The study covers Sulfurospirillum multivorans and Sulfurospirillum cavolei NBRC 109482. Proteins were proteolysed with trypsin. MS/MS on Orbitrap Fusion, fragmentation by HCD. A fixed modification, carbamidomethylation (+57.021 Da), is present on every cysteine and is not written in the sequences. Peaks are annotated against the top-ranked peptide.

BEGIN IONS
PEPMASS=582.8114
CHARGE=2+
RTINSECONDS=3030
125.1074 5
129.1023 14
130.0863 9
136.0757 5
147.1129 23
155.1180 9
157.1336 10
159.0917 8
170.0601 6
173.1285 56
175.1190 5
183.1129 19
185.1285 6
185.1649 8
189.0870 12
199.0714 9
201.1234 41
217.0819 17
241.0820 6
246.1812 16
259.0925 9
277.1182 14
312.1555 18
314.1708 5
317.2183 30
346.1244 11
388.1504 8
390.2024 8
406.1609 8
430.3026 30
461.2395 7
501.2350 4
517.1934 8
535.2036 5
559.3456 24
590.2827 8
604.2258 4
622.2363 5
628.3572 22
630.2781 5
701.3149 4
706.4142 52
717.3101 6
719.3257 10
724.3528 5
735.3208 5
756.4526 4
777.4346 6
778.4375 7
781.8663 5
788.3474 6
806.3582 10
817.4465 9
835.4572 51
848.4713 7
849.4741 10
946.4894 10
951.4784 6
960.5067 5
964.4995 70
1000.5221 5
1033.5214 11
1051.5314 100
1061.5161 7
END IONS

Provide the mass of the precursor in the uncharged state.
M = (m/z − 1.00728) × 2 = 1163.608 Da.

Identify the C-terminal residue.
Lysine [K].

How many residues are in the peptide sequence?
Number of residues: 10.

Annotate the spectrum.
147.1129: y_1, 246.1812: y_2, 317.2183: y_3, 430.3026: y_4, 559.3456: y_5, 706.4142: y_6, 835.4572: y_7, 964.4995: y_8, 1051.5314: y_9, 201.1234: b_2, 735.3208: b_6, 129.1023: y_1-H2O, 130.0863: y_1-NH3, 817.4465: y_7-H2O, 946.4894: y_8-H2O, 1033.5214: y_9-H2O, 183.1129: b_2-H2O, 312.1555: b_3-H2O, 717.3101: b_6-H2O, 173.1285: a_2, 157.1336: int(LA-CO), 185.1285: int(LA), 189.0870: int(SE-CO), 199.0714: int(SE-H2O), 217.0819: int(SE), 241.0820: int(EE-H2O), 259.0925: int(EE), 277.1182: int(EF), 314.1708: int(ELA), 346.1244: int(SEE), 388.1504: int(EEF-H2O), 390.2024: int(FEL), 406.1609: int(EEF), 461.2395: int(FELA), 535.2036: int(EEFE)

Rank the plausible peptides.
#1 LSEEFELAVK (0.99)